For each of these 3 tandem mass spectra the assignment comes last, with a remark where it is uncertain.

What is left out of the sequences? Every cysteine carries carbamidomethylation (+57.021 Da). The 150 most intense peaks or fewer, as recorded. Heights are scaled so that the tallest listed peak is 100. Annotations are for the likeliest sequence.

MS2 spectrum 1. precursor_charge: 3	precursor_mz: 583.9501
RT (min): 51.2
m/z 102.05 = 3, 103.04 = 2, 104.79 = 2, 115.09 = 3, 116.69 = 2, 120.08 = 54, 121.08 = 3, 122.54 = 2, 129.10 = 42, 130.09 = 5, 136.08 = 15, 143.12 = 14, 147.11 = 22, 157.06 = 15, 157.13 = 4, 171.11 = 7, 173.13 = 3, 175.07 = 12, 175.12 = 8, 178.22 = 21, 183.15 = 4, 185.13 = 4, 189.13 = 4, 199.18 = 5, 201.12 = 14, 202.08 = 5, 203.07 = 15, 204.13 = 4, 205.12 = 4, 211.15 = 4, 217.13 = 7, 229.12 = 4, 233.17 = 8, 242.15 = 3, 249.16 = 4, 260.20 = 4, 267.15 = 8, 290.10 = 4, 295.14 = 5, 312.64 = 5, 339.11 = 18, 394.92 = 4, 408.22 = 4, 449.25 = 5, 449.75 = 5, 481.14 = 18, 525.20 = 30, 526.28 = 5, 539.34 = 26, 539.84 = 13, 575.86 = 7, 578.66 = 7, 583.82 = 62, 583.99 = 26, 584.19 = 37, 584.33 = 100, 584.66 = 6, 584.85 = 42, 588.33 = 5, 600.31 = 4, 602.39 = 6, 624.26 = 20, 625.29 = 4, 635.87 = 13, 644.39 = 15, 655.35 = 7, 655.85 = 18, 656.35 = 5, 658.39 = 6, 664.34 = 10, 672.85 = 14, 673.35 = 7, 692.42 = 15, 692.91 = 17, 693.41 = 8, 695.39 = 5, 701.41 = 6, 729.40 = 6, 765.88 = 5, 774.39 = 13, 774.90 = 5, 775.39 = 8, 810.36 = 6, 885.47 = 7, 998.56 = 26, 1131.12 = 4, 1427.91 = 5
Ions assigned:
120.08 → imm F
129.10 → y1-H2O or b2(2+)
136.08 → imm Y
147.11 → y1
201.12 → y2-NH3
203.07 → b3(2+) or y4(2+)
229.12 → a2
312.64 → b5(2+)
339.11 → b8(3+)
624.26 → b5
625.29 → b5 isotope
664.34 → y6
885.47 → b7
Proposed sequence: KKM[Oxidation]YGCTEAFLADAK via the M+1 peak [good]
Bond coverage: 5 of 14

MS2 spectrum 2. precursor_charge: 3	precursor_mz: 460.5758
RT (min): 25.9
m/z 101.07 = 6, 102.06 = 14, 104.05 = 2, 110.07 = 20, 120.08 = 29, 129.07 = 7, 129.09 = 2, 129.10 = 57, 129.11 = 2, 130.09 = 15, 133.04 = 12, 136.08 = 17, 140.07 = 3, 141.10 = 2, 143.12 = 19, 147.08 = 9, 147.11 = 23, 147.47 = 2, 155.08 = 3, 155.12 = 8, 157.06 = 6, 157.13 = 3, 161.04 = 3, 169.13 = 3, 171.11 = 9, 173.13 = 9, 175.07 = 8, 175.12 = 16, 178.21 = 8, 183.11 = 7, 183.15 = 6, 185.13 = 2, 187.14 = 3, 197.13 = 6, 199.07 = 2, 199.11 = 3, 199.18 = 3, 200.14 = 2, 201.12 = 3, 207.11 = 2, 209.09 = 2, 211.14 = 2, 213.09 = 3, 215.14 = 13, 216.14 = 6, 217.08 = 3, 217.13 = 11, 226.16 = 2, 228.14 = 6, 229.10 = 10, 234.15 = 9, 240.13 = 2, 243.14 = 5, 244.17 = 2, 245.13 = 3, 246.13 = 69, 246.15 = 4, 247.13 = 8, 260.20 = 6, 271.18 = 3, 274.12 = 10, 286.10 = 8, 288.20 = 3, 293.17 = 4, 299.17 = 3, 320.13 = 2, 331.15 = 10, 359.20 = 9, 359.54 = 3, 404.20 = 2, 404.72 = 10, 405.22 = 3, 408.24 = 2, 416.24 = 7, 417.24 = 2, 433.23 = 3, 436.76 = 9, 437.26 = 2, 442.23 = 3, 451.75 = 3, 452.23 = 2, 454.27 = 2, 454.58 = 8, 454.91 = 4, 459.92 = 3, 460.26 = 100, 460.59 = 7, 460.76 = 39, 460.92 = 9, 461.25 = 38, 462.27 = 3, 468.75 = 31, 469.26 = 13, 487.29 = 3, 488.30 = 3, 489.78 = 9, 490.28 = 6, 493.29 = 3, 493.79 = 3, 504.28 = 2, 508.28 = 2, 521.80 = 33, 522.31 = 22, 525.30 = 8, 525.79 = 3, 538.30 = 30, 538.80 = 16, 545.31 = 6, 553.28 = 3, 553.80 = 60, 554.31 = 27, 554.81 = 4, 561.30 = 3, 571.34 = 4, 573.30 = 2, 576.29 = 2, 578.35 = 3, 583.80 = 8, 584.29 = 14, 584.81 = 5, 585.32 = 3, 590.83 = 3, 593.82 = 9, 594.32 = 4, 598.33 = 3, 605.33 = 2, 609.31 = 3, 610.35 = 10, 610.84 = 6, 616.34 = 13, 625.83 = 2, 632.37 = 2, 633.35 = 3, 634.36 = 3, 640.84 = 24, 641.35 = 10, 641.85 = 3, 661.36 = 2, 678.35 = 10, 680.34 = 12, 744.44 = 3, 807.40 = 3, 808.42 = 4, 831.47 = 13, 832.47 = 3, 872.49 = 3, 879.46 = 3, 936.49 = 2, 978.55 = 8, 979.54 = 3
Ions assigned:
120.08 → imm F
136.08 → b2(2+)
175.12 → y1
271.18 → b2
359.20 → y8(2+) or b8(2+)
416.24 → b10(2+)
489.78 → y11(2+)
525.30 → y12(2+)
553.80 → y13(2+)
831.47 → b10
832.47 → b10 isotope
978.55 → y11
979.54 → y11 isotope
Proposed sequence: NRGAGGFGGGGGTRR via the M+3 peak [fair] / RM[Oxidation]SVNCEKLVK [speculative]
The evidence is split between these peptides.

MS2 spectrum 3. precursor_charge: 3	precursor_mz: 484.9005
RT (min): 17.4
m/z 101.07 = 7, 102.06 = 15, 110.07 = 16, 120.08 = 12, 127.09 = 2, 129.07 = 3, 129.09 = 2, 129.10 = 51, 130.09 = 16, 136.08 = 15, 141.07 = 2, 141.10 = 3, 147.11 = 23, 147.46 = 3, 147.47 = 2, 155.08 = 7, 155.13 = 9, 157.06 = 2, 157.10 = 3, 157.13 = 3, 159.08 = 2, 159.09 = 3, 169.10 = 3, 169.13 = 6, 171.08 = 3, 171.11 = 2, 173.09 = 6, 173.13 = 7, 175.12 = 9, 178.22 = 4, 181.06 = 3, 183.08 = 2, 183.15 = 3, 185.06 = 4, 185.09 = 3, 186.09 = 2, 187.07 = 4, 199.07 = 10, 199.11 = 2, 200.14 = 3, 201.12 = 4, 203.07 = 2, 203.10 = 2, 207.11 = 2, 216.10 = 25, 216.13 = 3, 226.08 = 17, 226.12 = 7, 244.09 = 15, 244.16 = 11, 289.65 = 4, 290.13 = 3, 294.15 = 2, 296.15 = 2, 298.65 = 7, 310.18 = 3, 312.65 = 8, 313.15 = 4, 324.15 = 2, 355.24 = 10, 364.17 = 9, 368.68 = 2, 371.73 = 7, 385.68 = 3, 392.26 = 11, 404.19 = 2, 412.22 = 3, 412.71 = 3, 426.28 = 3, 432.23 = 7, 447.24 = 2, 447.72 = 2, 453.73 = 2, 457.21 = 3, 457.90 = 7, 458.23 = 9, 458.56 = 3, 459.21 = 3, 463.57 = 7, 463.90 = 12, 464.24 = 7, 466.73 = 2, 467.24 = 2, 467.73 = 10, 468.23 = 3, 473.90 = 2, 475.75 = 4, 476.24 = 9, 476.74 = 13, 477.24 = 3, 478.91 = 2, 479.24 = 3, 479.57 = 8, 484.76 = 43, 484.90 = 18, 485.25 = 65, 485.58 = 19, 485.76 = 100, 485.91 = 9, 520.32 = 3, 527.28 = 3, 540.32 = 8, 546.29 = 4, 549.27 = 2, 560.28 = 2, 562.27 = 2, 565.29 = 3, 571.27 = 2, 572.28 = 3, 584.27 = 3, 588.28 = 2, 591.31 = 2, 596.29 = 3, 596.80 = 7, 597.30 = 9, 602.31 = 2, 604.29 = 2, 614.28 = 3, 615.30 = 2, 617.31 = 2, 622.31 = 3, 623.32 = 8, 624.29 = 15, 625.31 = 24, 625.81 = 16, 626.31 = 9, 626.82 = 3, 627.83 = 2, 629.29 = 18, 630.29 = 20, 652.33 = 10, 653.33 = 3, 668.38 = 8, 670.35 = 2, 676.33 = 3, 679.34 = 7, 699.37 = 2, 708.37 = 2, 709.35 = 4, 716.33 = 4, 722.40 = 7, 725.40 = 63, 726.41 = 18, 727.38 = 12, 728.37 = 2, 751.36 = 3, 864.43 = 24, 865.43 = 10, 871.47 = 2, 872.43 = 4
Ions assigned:
102.06 → a1
120.08 → imm F
129.10 → y1-H2O
147.11 → y1
294.15 → y2
432.23 → y3-H2O
476.74 → y7(2+)
597.30 → y9(2+)
709.35 → y5
Proposed sequence: EELQQDMQRFK via the M+1 peak [tentative] / ATASLNANEVEWF via the M+1 peak [speculative]
The evidence is split between these peptides.

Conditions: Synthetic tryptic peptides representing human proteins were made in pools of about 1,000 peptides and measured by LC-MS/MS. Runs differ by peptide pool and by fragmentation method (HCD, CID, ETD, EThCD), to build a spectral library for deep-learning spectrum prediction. Sample details: run type: standard; material: synthetic tryptic peptide pool. Recorded with HCD fragmentation (instrument: Orbitrap Fusion ETD). Fragments were measured at unit resolution, so match them within 0.5 m/z. The peptides are synthetic standards.